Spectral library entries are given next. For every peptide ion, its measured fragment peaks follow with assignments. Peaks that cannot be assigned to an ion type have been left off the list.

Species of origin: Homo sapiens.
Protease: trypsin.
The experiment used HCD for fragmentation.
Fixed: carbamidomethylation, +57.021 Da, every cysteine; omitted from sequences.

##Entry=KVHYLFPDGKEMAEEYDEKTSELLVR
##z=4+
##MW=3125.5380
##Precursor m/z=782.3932
m/z  intensidade  atribuição
102.055  17  E immonium
110.072  63  H immonium
120.081  71  F immonium
136.076  67  Y immonium
175.119  58  y1
186.123  18  internal GK
273.134  13  internal HY-CO
301.128  30  internal HY
347.219  12  b3-H2O
365.229  22  b3
398.203  18  internal PDGK
473.290  17  y8++
500.356  18  y4
528.807  27  y9-H2O++
529.300  12  y9-NH3++
537.811  19  y9++
561.287  17  y14+++
629.403  15  y5
657.846  15  b11++
676.859  21  y11++
709.682  29  y18+++
716.429  54  y6
725.602  25  y24++++
725.851  21  y24++++ isotope
741.384  15  y12++
780.376  29  y20+++
788.444  45  b6
805.907  14  y13++
817.478  100  y7
829.393  17  y21+++
841.421  28  y14++
906.937  34  y15++
945.578  20  y8
962.449  21  y16-H2O++
971.458  43  y16++
1000.524  29  b8
1026.962  15  b17++
1074.616  22  y9
1170.055  21  y20++
1189.649  18  y10
//
Est. probability: 99%